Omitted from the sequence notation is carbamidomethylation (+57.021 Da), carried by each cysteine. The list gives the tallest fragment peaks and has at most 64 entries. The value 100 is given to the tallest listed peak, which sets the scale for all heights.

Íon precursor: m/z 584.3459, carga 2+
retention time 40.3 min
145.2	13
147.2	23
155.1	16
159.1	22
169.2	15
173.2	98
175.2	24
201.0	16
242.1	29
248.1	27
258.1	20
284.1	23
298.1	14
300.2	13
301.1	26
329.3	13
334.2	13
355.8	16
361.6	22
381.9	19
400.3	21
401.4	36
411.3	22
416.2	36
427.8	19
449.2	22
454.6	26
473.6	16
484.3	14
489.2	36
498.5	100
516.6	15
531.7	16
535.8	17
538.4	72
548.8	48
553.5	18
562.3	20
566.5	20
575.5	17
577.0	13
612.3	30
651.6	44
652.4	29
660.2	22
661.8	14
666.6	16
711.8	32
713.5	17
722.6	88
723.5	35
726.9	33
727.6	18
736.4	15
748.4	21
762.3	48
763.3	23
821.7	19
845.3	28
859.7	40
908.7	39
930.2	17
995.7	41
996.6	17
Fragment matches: 145.2: a2, 155.1: b2-H2O, 173.2: b2, 175.2: y1, 329.3: b4-H2O, 401.4: y3, 498.5: y9++, 538.4: y4, 575.5: prec-H2O++, 651.6: y5, 722.6: y6, 723.5: y6 M+1, 821.7: y7, 908.7: y8, 995.7: y9, 996.6: y9 M+1
Putative IDs:
#1 ATSSVALHILR | almost certain, 99%
Calculated mass: 1166.6772 Da; Precursor error: +0.1 ppm; Bonds covered: 8 of 10; Protein: Ribonuclease E (rne, A0AAX3WBP7); Protein positions: 683-693; Species: Methylorubrum extorquens; Order not fixed by the main ion series: A1-T2

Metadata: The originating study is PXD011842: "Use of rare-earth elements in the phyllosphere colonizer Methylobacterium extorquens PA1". Source species: Methylorubrum extorquens PA1. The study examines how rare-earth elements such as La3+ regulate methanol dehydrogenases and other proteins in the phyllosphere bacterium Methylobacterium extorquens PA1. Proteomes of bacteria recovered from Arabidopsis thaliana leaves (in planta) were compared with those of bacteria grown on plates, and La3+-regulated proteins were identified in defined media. Conditions of this sample: strain: PA1; material: bacterial cells. Digested with trypsin. Mass spectrometer Orbitrap Fusion, fragmentation HCD. The fragment scans are low resolution (about ±0.5 m/z).